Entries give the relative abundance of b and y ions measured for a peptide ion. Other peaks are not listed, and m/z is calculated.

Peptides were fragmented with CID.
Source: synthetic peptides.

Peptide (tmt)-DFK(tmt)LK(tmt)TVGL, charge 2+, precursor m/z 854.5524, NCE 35
m/z 345.197 (I=9) [b1]
m/z 492.266 (I=2) [b2]
m/z 608.923 (I=2) [y7^2+]
m/z 660.436 (I=49) [b5^2+]
m/z 682.458 (I=100) [y8^2+]
m/z 710.960 (I=39) [b6^2+]
m/z 746.497 (I=58) [y5]
m/z 760.494 (I=78) [b7^2+]
m/z 789.005 (I=27) [b8^2+]
m/z 859.581 (I=6) [y6]
m/z 962.608 (I=8) [b4]
m/z 1216.839 (I=4) [y7]
m/z 1319.865 (I=1) [b5]
m/z 1363.908 (I=13) [y8]
m/z 1420.913 (I=1) [b6]

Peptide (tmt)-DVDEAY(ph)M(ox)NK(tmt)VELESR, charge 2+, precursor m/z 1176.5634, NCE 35
m/z 345.197 (I=8) [b1]
m/z 391.194 (I=3) [y3]
m/z 444.266 (I=7) [b2]
m/z 504.278 (I=17) [y4]
m/z 545.327 (I=3) [y7^2+]
m/z 559.292 (I=100) [b3]
m/z 602.348 (I=1) [y8^2+]
m/z 633.320 (I=15) [y5]
m/z 675.866 (I=3) [y9^2+]
m/z 688.335 (I=25) [b4]
m/z 732.389 (I=14) [y6]
m/z 759.372 (I=12) [b5]
m/z 797.381 (I=8) [y10^2+]
m/z 810.873 (I=3) [b9^2+]
m/z 832.899 (I=10) [y11^2+]
m/z 860.407 (I=11) [b10^2+]
m/z 897.421 (I=14) [y12^2+]
m/z 924.928 (I=10) [b11^2+]
m/z 954.934 (I=11) [y13^2+]
m/z 1002.402 (I=14) [b6]
m/z 1004.468 (I=94) [y14^2+]
m/z 1045.992 (I=19) [b13^2+]
m/z 1089.646 (I=33) [y7]
m/z 1149.437 (I=20) [b7]
m/z 1203.689 (I=14) [y8]
m/z 1263.480 (I=4) [b8]
m/z 1350.725 (I=6) [y9]
m/z 1593.755 (I=3) [y10]
m/z 1620.738 (I=7) [b9]
m/z 1664.792 (I=11) [y11]
m/z 1719.807 (I=8) [b10]
m/z 1793.834 (I=15) [y12]
m/z 1848.849 (I=9) [b11]
m/z 1908.861 (I=3) [y13]
m/z 1961.933 (I=2) [b12]

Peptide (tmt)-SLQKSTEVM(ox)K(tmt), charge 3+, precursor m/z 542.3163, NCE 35
m/z 188.642 (I=1) [y1^2+]
m/z 262.159 (I=5) [y2^2+]
m/z 311.693 (I=30) [y3^2+]
m/z 317.202 (I=1) [b1]
m/z 343.724 (I=18) [b4^2+]
m/z 376.276 (I=69) [y1]
m/z 387.240 (I=5) [b5^2+]
m/z 426.739 (I=18) [y5^2+]
m/z 430.286 (I=6) [b2]
m/z 437.763 (I=16) [b6^2+]
m/z 470.255 (I=26) [y6^2+]
m/z 502.285 (I=30) [b7^2+]
m/z 523.311 (I=100) [y2]
m/z 534.302 (I=64) [y7^2+]
m/z 551.819 (I=14) [b8^2+]
m/z 558.345 (I=8) [b3]
m/z 598.331 (I=3) [y8^2+]
m/z 622.380 (I=62) [y3]
m/z 625.337 (I=23) [b9^2+]
m/z 686.440 (I=14) [b4]
m/z 751.422 (I=48) [y4]
m/z 773.472 (I=9) [b5]
m/z 852.470 (I=10) [y5]
m/z 874.520 (I=9) [b6]
m/z 939.502 (I=6) [y6]
m/z 1003.562 (I=10) [b7]

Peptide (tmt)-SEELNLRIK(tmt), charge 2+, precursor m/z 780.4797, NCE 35
m/z 317.202 (I=24) [b1]
m/z 376.276 (I=74) [y1]
m/z 379.776 (I=1) [y4^2+]
m/z 436.798 (I=3) [y5^2+]
m/z 446.245 (I=51) [b2]
m/z 489.360 (I=65) [y2]
m/z 493.340 (I=59) [y6^2+]
m/z 536.303 (I=75) [b7^2+]
m/z 557.861 (I=89) [y7^2+]
m/z 575.287 (I=90) [b3]
m/z 592.845 (I=22) [b8^2+]
m/z 622.382 (I=10) [y8^2+]
m/z 645.461 (I=30) [y3]
m/z 688.371 (I=36) [b4]
m/z 758.545 (I=78) [y4]
m/z 802.414 (I=54) [b5]
m/z 872.588 (I=41) [y5]
m/z 915.498 (I=35) [b6]
m/z 985.672 (I=100) [y6]
m/z 1071.600 (I=41) [b7]
m/z 1114.715 (I=70) [y7]
m/z 1184.684 (I=30) [b8]
m/z 1243.757 (I=33) [y8]

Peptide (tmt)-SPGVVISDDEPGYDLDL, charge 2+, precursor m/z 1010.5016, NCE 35
m/z 317.202 (I=6) [b1]
m/z 475.240 (I=6) [y4]
m/z 570.345 (I=14) [b4]
m/z 669.413 (I=17) [b5]
m/z 782.497 (I=42) [b6]
m/z 792.377 (I=78) [y7]
m/z 869.529 (I=14) [b7]
m/z 921.420 (I=8) [y8]
m/z 984.556 (I=8) [b8]
m/z 1099.583 (I=6) [b9]
m/z 1151.474 (I=8) [y10]
m/z 1228.626 (I=100) [b10]
m/z 1238.506 (I=28) [y11]
m/z 1325.679 (I=3) [b11]
m/z 1351.590 (I=8) [y12]
m/z 1450.658 (I=6) [y13]
m/z 1545.763 (I=11) [b13]
m/z 1660.790 (I=6) [b14]
m/z 1703.801 (I=8) [y16]

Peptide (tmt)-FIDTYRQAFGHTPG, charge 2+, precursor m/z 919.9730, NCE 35
m/z 377.239 (I=7) [b1]
m/z 490.323 (I=4) [b2]
m/z 577.314 (I=1) [b7^2+]
m/z 605.350 (I=45) [b3]
m/z 612.832 (I=1) [b8^2+]
m/z 615.289 (I=4) [y6]
m/z 675.315 (I=3) [y12^2+]
m/z 686.326 (I=4) [y7]
m/z 706.397 (I=6) [b4]
m/z 714.877 (I=14) [b10^2+]
m/z 731.857 (I=3) [y13^2+]
m/z 783.407 (I=41) [b11^2+]
m/z 814.384 (I=1) [y8]
m/z 833.931 (I=100) [b12^2+]
m/z 869.461 (I=4) [b5]
m/z 882.457 (I=20) [b13^2+]
m/z 970.485 (I=3) [y9]
m/z 1025.562 (I=4) [b6]
m/z 1133.549 (I=4) [y10]
m/z 1153.620 (I=3) [b7]
m/z 1224.657 (I=6) [b8]
m/z 1234.596 (I=29) [y11]
m/z 1349.623 (I=6) [y12]
m/z 1371.726 (I=7) [b9]
m/z 1428.747 (I=6) [b10]
m/z 1462.707 (I=4) [y13]
m/z 1565.806 (I=4) [b11]
m/z 1666.854 (I=1) [b12]

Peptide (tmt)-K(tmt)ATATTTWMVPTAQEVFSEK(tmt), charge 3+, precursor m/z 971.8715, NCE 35
m/z 376.276 (I=7) [y1]
m/z 415.779 (I=1) [b4^2+]
m/z 505.318 (I=3) [y2]
m/z 516.826 (I=2) [b6^2+]
m/z 548.298 (I=2) [y7^2+]
m/z 567.350 (I=13) [b7^2+]
m/z 592.350 (I=8) [y3]
m/z 658.465 (I=1) [b2]
m/z 660.390 (I=18) [b8^2+]
m/z 682.867 (I=13) [y10^2+]
m/z 725.910 (I=70) [b9^2+]
m/z 732.401 (I=5) [y11^2+]
m/z 739.419 (I=16) [y4]
m/z 759.513 (I=2) [b3]
m/z 775.444 (I=100) [b10^2+]
m/z 797.921 (I=1) [y12^2+]
m/z 823.971 (I=6) [b11^2+]
m/z 830.550 (I=2) [b4]
m/z 838.487 (I=9) [y5]
m/z 874.495 (I=4) [b12^2+]
m/z 890.961 (I=3) [y13^2+]
m/z 910.013 (I=5) [b13^2+]
m/z 931.598 (I=19) [b5]
m/z 941.485 (I=5) [y14^2+]
m/z 1032.645 (I=2) [b6]
m/z 1038.564 (I=9) [b15^2+]
m/z 1078.051 (I=1) [y17^2+]
m/z 1088.098 (I=6) [b16^2+]
m/z 1095.588 (I=7) [y7]
m/z 1133.693 (I=3) [b7]
m/z 1161.632 (I=8) [b17^2+]
m/z 1166.625 (I=3) [y8]
m/z 1205.148 (I=5) [b18^2+]
m/z 1267.673 (I=2) [y9]
m/z 1269.669 (I=7) [b19^2+]
m/z 1319.772 (I=2) [b8]
m/z 1364.726 (I=54) [y10]
m/z 1450.813 (I=4) [b9]
m/z 1463.794 (I=5) [y11]
m/z 1549.881 (I=15) [b10]
m/z 1594.835 (I=2) [y12]

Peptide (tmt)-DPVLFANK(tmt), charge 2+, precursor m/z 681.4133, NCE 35
m/z 345.197 (I=78) [b1]
m/z 376.276 (I=7) [y1]
m/z 442.250 (I=3) [b2]
m/z 490.319 (I=19) [y2]
m/z 509.318 (I=5) [y7^2+]
m/z 541.318 (I=15) [b3]
m/z 561.356 (I=27) [y3]
m/z 654.402 (I=28) [b4]
m/z 708.424 (I=30) [y4]
m/z 801.471 (I=18) [b5]
m/z 821.508 (I=19) [y5]
m/z 872.508 (I=10) [b6]
m/z 920.577 (I=2) [y6]
m/z 986.551 (I=5) [b7]
m/z 1017.629 (I=100) [y7]

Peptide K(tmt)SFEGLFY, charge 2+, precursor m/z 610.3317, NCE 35
m/z 329.150 (I=22) [y2]
m/z 445.297 (I=2) [b2]
m/z 446.260 (I=16) [b6^2+]
m/z 499.255 (I=1) [y4]
m/z 519.795 (I=100) [b7^2+]
m/z 592.366 (I=6) [b3]
m/z 628.298 (I=1) [y5]
m/z 721.408 (I=4) [b4]
m/z 775.366 (I=1) [y6]
m/z 778.430 (I=2) [b5]
m/z 891.514 (I=36) [b6]
m/z 1038.582 (I=1) [b7]

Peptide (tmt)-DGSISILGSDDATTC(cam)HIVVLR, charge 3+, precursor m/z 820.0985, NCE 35
m/z 288.203 (I=6) [y2]
m/z 345.197 (I=7) [b1]
m/z 368.745 (I=5) [y6^2+]
m/z 387.271 (I=15) [y3]
m/z 402.219 (I=2) [b2]
m/z 448.760 (I=4) [y7^2+]
m/z 486.340 (I=29) [y4]
m/z 489.251 (I=11) [b3]
m/z 499.284 (I=5) [y8^2+]
m/z 549.808 (I=14) [y9^2+]
m/z 585.327 (I=24) [y10^2+]
m/z 599.424 (I=21) [y5]
m/z 602.335 (I=18) [b4]
m/z 642.840 (I=21) [y11^2+]
m/z 689.367 (I=20) [b5]
m/z 700.354 (I=13) [y12^2+]
m/z 736.483 (I=19) [y6]
m/z 743.870 (I=8) [y13^2+]
m/z 772.380 (I=21) [y14^2+]
m/z 802.451 (I=100) [b6]
m/z 828.922 (I=7) [y15^2+]
m/z 885.464 (I=13) [y16^2+]
m/z 896.513 (I=18) [y7]
m/z 915.535 (I=34) [b7]
m/z 928.980 (I=6) [y17^2+]
m/z 930.436 (I=13) [b16^2+]
m/z 972.556 (I=14) [b8]
m/z 985.522 (I=8) [y18^2+]
m/z 986.978 (I=22) [b17^2+]
m/z 997.561 (I=27) [y8]
m/z 1029.038 (I=6) [y19^2+]
m/z 1036.512 (I=28) [b18^2+]
m/z 1057.549 (I=8) [y20^2+]
m/z 1059.588 (I=8) [b9]
m/z 1086.046 (I=25) [b19^2+]
m/z 1098.609 (I=15) [y9]
m/z 1142.588 (I=22) [b20^2+]
m/z 1169.646 (I=6) [y10]
m/z 1174.615 (I=8) [b10]
m/z 1284.673 (I=5) [y11]
m/z 1289.642 (I=14) [b11]
m/z 1360.679 (I=6) [b12]
m/z 1399.700 (I=4) [y12]
m/z 1486.732 (I=4) [y13]
m/z 1543.753 (I=6) [y14]

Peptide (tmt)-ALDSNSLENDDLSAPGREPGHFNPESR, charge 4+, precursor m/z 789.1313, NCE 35
m/z 262.151 (I=6) [y2]
m/z 301.207 (I=3) [b1]
m/z 391.194 (I=2) [y3]
m/z 414.291 (I=5) [b2]
m/z 442.550 (I=2) [y11^3+]
m/z 443.712 (I=7) [y7^2+]
m/z 472.223 (I=2) [y8^2+]
m/z 488.246 (I=6) [y4]
m/z 493.908 (I=12) [y13^3+]
m/z 517.587 (I=5) [y14^3+]
m/z 520.749 (I=18) [y9^2+]
m/z 529.318 (I=15) [b3]
m/z 546.597 (I=6) [y15^3+]
m/z 584.292 (I=12) [y16^3+]
m/z 585.270 (I=4) [y10^2+]
m/z 602.289 (I=7) [y5]
m/z 616.350 (I=8) [b4]
m/z 622.634 (I=2) [y17^3+]
m/z 660.977 (I=2) [y18^3+]
m/z 663.321 (I=6) [y11^2+]
m/z 698.991 (I=16) [y19^3+]
m/z 730.393 (I=24) [b5]
m/z 740.358 (I=100) [y13^2+]
m/z 742.005 (I=19) [y20^3+]
m/z 749.358 (I=12) [y6]
m/z 775.877 (I=25) [y14^2+]
m/z 808.711 (I=5) [y22^3+]
m/z 817.425 (I=28) [b6]
m/z 819.393 (I=54) [y15^2+]
m/z 846.725 (I=3) [y23^3+]
m/z 851.412 (I=4) [b22^3+]
m/z 875.935 (I=27) [y16^2+]
m/z 886.417 (I=2) [y7]
m/z 889.426 (I=7) [b23^3+]
m/z 914.078 (I=6) [y25^3+]
m/z 921.777 (I=2) [b24^3+]
m/z 930.509 (I=29) [b7]
m/z 933.448 (I=34) [y17^2+]
m/z 943.438 (I=2) [y8]
m/z 951.773 (I=3) [y26^3+]
m/z 990.962 (I=23) [y18^2+]
m/z 992.992 (I=3) [b17^2+]
m/z 993.802 (I=6) [b26^3+]
m/z 1040.491 (I=10) [y9]
m/z 1047.983 (I=39) [y19^2+]
m/z 1057.514 (I=16) [b18^2+]
m/z 1059.552 (I=23) [b8]
m/z 1106.040 (I=7) [b19^2+]
m/z 1112.504 (I=27) [y20^2+]
m/z 1134.551 (I=2) [b20^2+]
m/z 1169.533 (I=3) [y10]
m/z 1173.595 (I=2) [b9]
m/z 1212.562 (I=1) [y22^2+]
m/z 1288.622 (I=3) [b10]
m/z 1403.649 (I=5) [b11]

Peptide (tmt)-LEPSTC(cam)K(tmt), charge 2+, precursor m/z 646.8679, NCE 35
m/z 343.254 (I=17) [b1]
m/z 376.276 (I=13) [y1]
m/z 411.223 (I=1) [y5^2+]
m/z 472.297 (I=77) [b2]
m/z 475.744 (I=9) [y6^2+]
m/z 536.306 (I=5) [y2]
m/z 569.350 (I=6) [b3]
m/z 637.354 (I=57) [y3]
m/z 656.382 (I=4) [b4]
m/z 724.386 (I=3) [y4]
m/z 757.429 (I=2) [b5]
m/z 821.439 (I=100) [y5]
m/z 917.460 (I=4) [b6]
m/z 950.481 (I=19) [y6]

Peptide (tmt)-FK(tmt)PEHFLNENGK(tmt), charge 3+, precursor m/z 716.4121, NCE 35
m/z 367.752 (I=13) [b2^2+]
m/z 376.276 (I=12) [y1]
m/z 377.239 (I=6) [b1]
m/z 395.716 (I=1) [y5^2+]
m/z 433.297 (I=20) [y2]
m/z 452.258 (I=2) [y6^2+]
m/z 480.800 (I=43) [b4^2+]
m/z 525.793 (I=2) [y7^2+]
m/z 547.340 (I=42) [y3]
m/z 549.329 (I=81) [b5^2+]
m/z 594.322 (I=7) [y8^2+]
m/z 622.863 (I=64) [b6^2+]
m/z 658.843 (I=15) [y9^2+]
m/z 676.383 (I=28) [y4]
m/z 679.405 (I=100) [b7^2+]
m/z 707.370 (I=29) [y10^2+]
m/z 734.497 (I=16) [b2]
m/z 736.427 (I=54) [b8^2+]
m/z 790.426 (I=56) [y5]
m/z 800.948 (I=54) [b9^2+]
m/z 831.549 (I=6) [b3]
m/z 857.969 (I=16) [b10^2+]
m/z 885.999 (I=4) [y11^2+]
m/z 886.480 (I=20) [b11^2+]
m/z 903.510 (I=34) [y6]
m/z 960.592 (I=24) [b4]
m/z 1050.578 (I=18) [y7]
m/z 1097.651 (I=5) [b5]
m/z 1187.637 (I=7) [y8]
m/z 1357.803 (I=1) [b7]
m/z 1413.732 (I=6) [y10]

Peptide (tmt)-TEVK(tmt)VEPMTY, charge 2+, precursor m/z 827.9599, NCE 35
m/z 283.129 (I=4) [y2]
m/z 331.218 (I=4) [b1]
m/z 414.169 (I=1) [y3]
m/z 460.260 (I=14) [b2]
m/z 508.331 (I=25) [b5^2+]
m/z 511.222 (I=16) [y4]
m/z 548.799 (I=3) [y7^2+]
m/z 559.329 (I=30) [b3]
m/z 572.853 (I=100) [b6^2+]
m/z 621.379 (I=17) [b7^2+]
m/z 640.265 (I=3) [y5]
m/z 686.899 (I=77) [b8^2+]
m/z 737.423 (I=66) [b9^2+]
m/z 739.333 (I=1) [y6]
m/z 916.587 (I=12) [b4]
m/z 1015.655 (I=17) [b5]
m/z 1096.591 (I=8) [y7]
m/z 1144.698 (I=64) [b6]
m/z 1195.659 (I=10) [y8]
m/z 1324.702 (I=4) [y9]
m/z 1372.791 (I=2) [b8]